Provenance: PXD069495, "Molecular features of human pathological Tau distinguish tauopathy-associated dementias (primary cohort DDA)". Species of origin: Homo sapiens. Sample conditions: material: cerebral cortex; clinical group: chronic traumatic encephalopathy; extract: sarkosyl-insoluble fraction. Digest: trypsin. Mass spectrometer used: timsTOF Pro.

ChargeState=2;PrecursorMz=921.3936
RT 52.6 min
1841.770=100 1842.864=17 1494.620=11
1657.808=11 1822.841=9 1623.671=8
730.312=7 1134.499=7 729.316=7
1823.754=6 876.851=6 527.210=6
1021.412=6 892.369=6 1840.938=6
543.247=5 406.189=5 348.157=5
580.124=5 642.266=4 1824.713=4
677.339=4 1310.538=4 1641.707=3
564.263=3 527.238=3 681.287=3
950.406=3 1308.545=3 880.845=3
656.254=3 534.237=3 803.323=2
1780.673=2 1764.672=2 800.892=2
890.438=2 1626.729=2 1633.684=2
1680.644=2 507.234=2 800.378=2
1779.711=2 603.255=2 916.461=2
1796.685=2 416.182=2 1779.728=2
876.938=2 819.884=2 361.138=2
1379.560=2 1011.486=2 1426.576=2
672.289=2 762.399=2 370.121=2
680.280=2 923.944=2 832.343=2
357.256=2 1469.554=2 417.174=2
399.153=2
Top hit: FAEWC[Propionamide]LEYGEHGC[Propionamide]R
Posterior probability: 99%
Could also be: none
Modified residues: propionamide on C5 and propionamide on C13; Molecular formula: C81H112N22O24S2; Theoretical neutral mass: 1840.7661 Da; Explained intensity: 51%; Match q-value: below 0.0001; Taxon: Homo sapiens
Ion assignments: 1841.77 is parent | 1494.62 is y11 | 1623.67 is y12 | 1134.50 is y9 | 729.32 is y6 | 1021.41 is y8 | 892.37 is y7 | 543.25 is y4 | 406.19 is y3 | 348.16 is b3 | 950.41 is b7 | 1308.55 is y10 | 534.24 is b4 | 803.32 is y12-H2O++ | 672.29 is y5